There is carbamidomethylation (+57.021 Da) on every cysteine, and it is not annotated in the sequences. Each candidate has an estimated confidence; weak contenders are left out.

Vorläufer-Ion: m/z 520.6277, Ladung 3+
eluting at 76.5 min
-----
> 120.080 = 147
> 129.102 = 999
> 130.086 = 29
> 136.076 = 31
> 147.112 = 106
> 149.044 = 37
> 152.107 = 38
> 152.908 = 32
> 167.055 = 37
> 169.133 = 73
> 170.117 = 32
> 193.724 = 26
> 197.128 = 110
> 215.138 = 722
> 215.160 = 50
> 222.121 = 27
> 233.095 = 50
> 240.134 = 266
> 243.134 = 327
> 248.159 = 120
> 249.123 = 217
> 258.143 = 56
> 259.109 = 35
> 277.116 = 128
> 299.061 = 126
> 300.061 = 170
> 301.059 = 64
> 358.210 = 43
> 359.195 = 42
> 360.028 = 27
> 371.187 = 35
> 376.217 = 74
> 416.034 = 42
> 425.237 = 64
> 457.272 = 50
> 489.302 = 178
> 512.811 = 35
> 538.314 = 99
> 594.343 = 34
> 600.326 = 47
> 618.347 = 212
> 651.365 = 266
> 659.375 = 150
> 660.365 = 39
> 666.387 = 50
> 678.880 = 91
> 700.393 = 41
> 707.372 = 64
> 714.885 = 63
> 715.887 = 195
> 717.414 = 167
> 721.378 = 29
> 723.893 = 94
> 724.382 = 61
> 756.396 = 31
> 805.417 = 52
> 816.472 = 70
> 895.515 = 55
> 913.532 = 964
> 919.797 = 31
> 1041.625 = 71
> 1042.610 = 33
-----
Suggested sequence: LEFEKPVVELQTK
P(correct): 0.99
Modified residues: none; Theoretical neutral mass: 1558.8607 Da; Precursor mass error: +0.4 ppm; Explained intensity: 76%; Cleavages seen: 11 of 12; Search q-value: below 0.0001; From protein: Acetyl-coenzyme A carboxylase carboxyl transferase subunit alpha (accA, A0ABM5LZV7); Stretches of unproven order: F3-E4
Ions assigned:
* 129.102 = y1-H2O
* 913.532 = y8
* 215.138 = a2
* 243.134 = b2
* 240.134 = internal EK-H2O
* 249.123 = internal EF-CO
* 618.347 = y5
* 489.302 = y4
* 717.414 = y6
* 659.375 = y11²⁺
* 120.080 = Imm-F
* 277.116 = internal EF
* 248.159 = y2
* 197.128 = internal PV
* 147.112 = y1
* 723.893 = y12²⁺
* 376.217 = y3
* 169.133 = internal PV-CO
* 1041.625 = y9
* 816.472 = y7
* 425.237 = internal PVVE
* 707.372 = b12²⁺
* 714.885 = y12-H2O²⁺
* 258.143 = internal EK
* 895.515 = y8-H2O
* 457.272 = y8²⁺
* 600.326 = y5-H2O
* 358.210 = y3-H2O
* 359.195 = y3-NH3
* 700.393 = y6-NH3
* 512.811 = y9-NH3²⁺
* 259.109 = internal EF-H2O
* 130.086 = y1-NH3

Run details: The material is from Bacillus atrophaeus ATCC 9372. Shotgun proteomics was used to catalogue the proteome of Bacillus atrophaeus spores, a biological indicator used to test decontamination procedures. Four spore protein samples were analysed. The sample: strain: ATCC 9372; material: spores; extract: SDS-PAGE single band, trypsin digest. enzyme=trypsin. Data were collected on Q Exactive HF.